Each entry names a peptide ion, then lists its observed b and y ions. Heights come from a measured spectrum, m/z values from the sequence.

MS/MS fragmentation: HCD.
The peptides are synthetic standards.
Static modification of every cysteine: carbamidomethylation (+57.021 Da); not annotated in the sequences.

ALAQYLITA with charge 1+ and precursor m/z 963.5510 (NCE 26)
185.128   10.6 [b2], 191.103   2.5 [y2], 256.166   6.6 [b3], 304.187   3.0 [y3],
384.224   24.4 [b4], 417.271   1.3 [y4], 547.287   69.6 [b5], 580.334   4.5 [y5],
660.372   100.0 [b6], 708.393   2.4 [y6], 773.456   29.8 [b7], 779.430   0.4 [y7],
874.503   8.9 [b8]

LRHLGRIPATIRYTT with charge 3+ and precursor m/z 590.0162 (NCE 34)
120.066   20.2 [y1], 221.113   7.8 [y2], 270.192   27.4 [b2], 289.182   3.9 [b5^2+],
367.233   100.0 [b6^2+], 407.251   8.7 [b3], 423.775   7.3 [b7^2+], 461.753   18.7 [y8^2+],
507.820   6.3 [b9^2+], 520.335   3.9 [b4], 540.278   3.5 [y4], 558.343   38.5 [b10^2+],
577.357   5.9 [b5], 614.885   11.5 [b11^2+], 624.857   23.6 [y11^2+], 653.362   6.8 [y5],
681.399   38.1 [y12^2+], 749.928   88.9 [y13^2+], 754.409   18.0 [y6], 825.446   15.2 [y7],
922.499   75.8 [y8], 1035.583   13.9 [y9]

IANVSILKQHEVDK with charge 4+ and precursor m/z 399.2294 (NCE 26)
147.113   12.2 [y1], 185.128   9.8 [b2], 262.140   10.3 [y2], 299.171   3.0 [b3],
332.854   2.4 [y8^3+], 361.208   7.3 [y3], 398.240   2.0 [b4], 399.559   4.6 [y10^3+],
432.582   5.7 [y11^3+], 442.235   12.0 [y7^2+], 470.596   5.3 [y12^3+], 483.268   0.7 [b13^3+],
485.272   2.3 [b5], 490.251   8.1 [y4], 494.275   16.1 [y13^3+], 498.777   29.2 [y8^2+],
555.319   19.6 [y9^2+], 598.835   100.0 [y10^2+], 627.310   7.1 [y5], 648.370   41.9 [y11^2+],
705.391   9.2 [y12^2+], 755.368   9.7 [y6], 883.463   9.1 [y7], 996.547   6.1 [y8],
1196.663   1.1 [y10]

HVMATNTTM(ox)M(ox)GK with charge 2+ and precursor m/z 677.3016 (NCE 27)
147.113   1.6 [y1], 204.134   3.7 [y2], 237.135   100.0 [b2], 351.170   5.3 [y3],
368.175   11.0 [b3], 439.212   8.4 [b4], 493.718   0.8 [y9^2+], 498.205   3.6 [y4],
502.220   0.6 [b9^2+], 540.260   3.7 [b5], 599.253   3.2 [y5], 608.772   2.6 [y11^2+],
654.303   2.9 [b6], 700.300   2.9 [y6], 755.350   2.6 [b7], 814.343   5.8 [y7],
856.398   1.8 [b8], 915.391   11.6 [y8], 986.428   16.2 [y9], 1003.434   2.7 [b9],
1117.469   83.8 [y10], 1150.469   1.4 [b10], 1207.490   1.0 [b11], 1216.537   12.8 [y11]

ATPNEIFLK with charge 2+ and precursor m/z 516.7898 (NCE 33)
147.113   28.9 [y1], 173.092   22.8 [b2], 260.197   10.9 [y2], 407.265   21.5 [y3],
430.747   100.0 [y7^2+], 520.349   11.3 [y4], 649.392   19.3 [y5], 763.435   49.8 [y6],
860.488   62.3 [y7]

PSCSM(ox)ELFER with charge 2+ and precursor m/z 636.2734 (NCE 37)
175.119   100.0 [y1], 185.092   69.8 [b2], 304.162   21.7 [y2], 345.123   12.7 [b3],
432.155   7.6 [b4], 451.230   50.4 [y3], 464.216   1.5 [y7^2+], 544.231   4.0 [y8^2+],
564.314   72.6 [y4], 579.190   1.6 [b5], 693.357   56.1 [y5], 708.233   7.4 [b6],
821.317   5.0 [b7], 840.392   17.8 [y6], 927.424   31.2 [y7], 968.385   1.4 [b8],
1087.455   21.8 [y8], 1174.487   41.1 [y9]

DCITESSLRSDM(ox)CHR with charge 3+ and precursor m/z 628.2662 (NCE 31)
175.119   5.6 [y1], 276.065   37.1 [b2], 389.149   2.9 [b3], 490.197   2.3 [b4],
545.748   1.5 [y8^2+], 589.264   3.9 [y9^2+], 632.777   16.1 [b11^2+], 632.780   16.1 [y10^2+],
697.301   21.8 [y11^2+], 747.825   100.0 [y12^2+], 804.367   63.0 [y13^2+]

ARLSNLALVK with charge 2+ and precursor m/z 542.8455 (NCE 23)
147.113   69.9 [y1], 228.146   6.4 [b2], 246.181   59.0 [y2], 328.198   4.4 [b6^2+],
359.265   18.0 [y3], 363.716   31.4 [b7^2+], 420.259   35.3 [b8^2+], 430.302   4.0 [y4],
469.793   13.1 [b9^2+], 507.327   2.6 [y9^2+], 542.305   100.0 [b5], 655.389   8.6 [b6],
726.426   42.5 [b7], 744.461   3.5 [y7], 839.510   90.1 [b8], 857.545   8.8 [y8],
938.578   64.6 [b9]

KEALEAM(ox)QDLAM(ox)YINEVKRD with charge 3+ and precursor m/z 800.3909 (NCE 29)
134.045   5.2 [y1], 258.145   9.5 [b2], 290.146   23.0 [y2], 329.182   12.9 [b3],
380.701   9.0 [y6^2+], 395.194   6.7 [b7^2+], 418.241   15.2 [y3], 437.243   12.9 [y7^2+],
442.266   18.5 [b4], 516.737   28.4 [b9^2+], 517.309   15.9 [y4], 518.775   10.3 [y8^2+],
571.309   25.7 [b5], 573.279   15.1 [b10^2+], 592.292   12.8 [y9^2+], 608.798   15.9 [b11^2+],
627.811   13.6 [y10^2+], 642.346   16.5 [b6], 646.352   25.9 [y5], 682.315   22.7 [b12^2+],
684.353   15.7 [y11^2+], 760.395   100.0 [y6], 763.847   10.7 [b13^2+], 789.381   16.6 [b7],
805.896   7.3 [y13^2+], 873.479   56.7 [y7], 879.413   8.3 [y14^2+], 914.932   8.2 [y15^2+],
979.453   12.1 [y16^2+], 1032.467   29.9 [b9], 1036.542   48.0 [y8], 1136.035   8.0 [y19^2+],
1145.551   15.9 [b10], 1183.578   17.4 [y9], 1216.588   14.9 [b11], 1254.615   14.9 [y10]